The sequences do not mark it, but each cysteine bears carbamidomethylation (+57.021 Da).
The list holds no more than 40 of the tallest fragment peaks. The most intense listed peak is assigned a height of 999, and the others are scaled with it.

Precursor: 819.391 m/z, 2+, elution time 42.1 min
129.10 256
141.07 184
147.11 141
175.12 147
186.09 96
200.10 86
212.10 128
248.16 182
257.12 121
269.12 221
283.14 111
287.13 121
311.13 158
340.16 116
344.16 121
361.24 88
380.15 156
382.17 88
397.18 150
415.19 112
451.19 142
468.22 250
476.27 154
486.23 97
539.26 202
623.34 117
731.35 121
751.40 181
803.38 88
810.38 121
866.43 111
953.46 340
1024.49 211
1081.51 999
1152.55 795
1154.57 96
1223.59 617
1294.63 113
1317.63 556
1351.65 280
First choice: GTQGAAAGASDQFDITK [very high, 99%]
Elemental formula: C68H108N20O27
Theoretical neutral mass: 1636.7693 Da
Share of listed intensity explained: 79%
Bonds covered: 14 of 16
Precursor neutral mass: 1636.767 Da
Residues whose order the peaks leave open: G1-Q3
Peak annotations:
129.10 → y1-H2O
141.07 → b2-H2O
147.11 → y1
186.09 → int(QG)
200.10 → int(GAA)
248.16 → y2
257.12 → int(QGA)
269.12 → b3-H2O
287.13 → b3
344.16 → b4
361.24 → y3
397.18 → b5-H2O
415.19 → b5
468.22 → b6-H2O
476.27 → y4
486.23 → b6
539.26 → b7-H2O
623.34 → y5
731.35 → y15-H2O++
751.40 → y6
810.38 → precursor-H2O++
866.43 → y7
953.46 → y8
1024.49 → y9
1081.51 → y10
1152.55 → y11
1223.59 → y12
1294.63 → y13
1351.65 → y14

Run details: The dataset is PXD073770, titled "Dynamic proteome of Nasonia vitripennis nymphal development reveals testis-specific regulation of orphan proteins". Sample origin: Nasonia vitripennis. Digestion protease: trypsin. The experiment used Q Exactive HF as its mass spectrometer.